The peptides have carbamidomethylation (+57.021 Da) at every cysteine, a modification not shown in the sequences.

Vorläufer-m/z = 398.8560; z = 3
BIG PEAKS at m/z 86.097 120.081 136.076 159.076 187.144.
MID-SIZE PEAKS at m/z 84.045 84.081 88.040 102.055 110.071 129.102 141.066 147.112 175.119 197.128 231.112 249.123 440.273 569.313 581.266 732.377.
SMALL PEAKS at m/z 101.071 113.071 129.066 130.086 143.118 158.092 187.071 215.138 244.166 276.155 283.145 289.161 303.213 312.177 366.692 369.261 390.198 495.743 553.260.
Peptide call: DAEFYEHRK
Confidence: 99%
Next best: none found
Backbone bonds with an ion: 6 of 8
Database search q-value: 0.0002
Organism: Homo sapiens
Precursor neutral mass: 1193.546 Da
Order not fixed by the main ion series: D1-A2, E3-F4
Peak assignments: 136.076 is imm Y; 159.076 is a2; 120.081 is imm F; 84.081 is imm K-NH3; 110.071 is imm H; 129.102 is y1-H2O; 569.313 is y4; 440.273 is y3; 84.045 is imm E-H2O; 732.377 is y5; 88.040 is a1; 147.112 is y1; 102.055 is imm E; 130.086 is y1-NH3; 276.155 is y4-H2O 2+; 366.692 is y5 2+; 495.743 is y7-H2O 2+; 187.071 is b2; 303.213 is y2

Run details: The sample analysed here came from Homo sapiens. Conditions of this sample: material: cartilage tissue; clinical group: osteoarthritis; extract: tryptic peptide digest. Proteins were proteolysed with trypsin. Instrument: Q Exactive (fragmentation by HCD).